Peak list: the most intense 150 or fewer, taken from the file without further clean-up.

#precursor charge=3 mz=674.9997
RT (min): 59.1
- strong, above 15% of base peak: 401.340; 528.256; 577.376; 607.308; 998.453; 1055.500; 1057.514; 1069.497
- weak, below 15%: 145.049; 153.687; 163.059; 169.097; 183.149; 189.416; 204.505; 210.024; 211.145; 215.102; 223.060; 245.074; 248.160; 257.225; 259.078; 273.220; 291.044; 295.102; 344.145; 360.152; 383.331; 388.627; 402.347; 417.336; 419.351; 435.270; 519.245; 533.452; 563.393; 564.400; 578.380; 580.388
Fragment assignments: 248.16 -> y2+, 607.31 -> y5+, 998.45 -> y8+, 1069.50 -> y9+, 215.10 -> b2+, 344.15 -> b3+, 360.15 -> PFD internal
Call: VDEVGLPIMAYNNPFDTK (very likely)
Modifications: none; Error: +0.2 ppm; Bond coverage: 6 of 17; Neutral mass: 2021.977 Da; Residues whose order the peaks leave open: V1-D2, V4-M9, Y11-N13, P14-D16, T17-K18

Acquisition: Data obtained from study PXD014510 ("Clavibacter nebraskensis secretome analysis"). The biological source of the sample is Clavibacter nebraskensis NCPPB 2581. The sample: material: bacterial secretome; strain: DOAB232 (weakly aggressive); medium: tomato xylem sap (non-host). Proteolysis: trypsin. These spectra were measured on Q Exactive.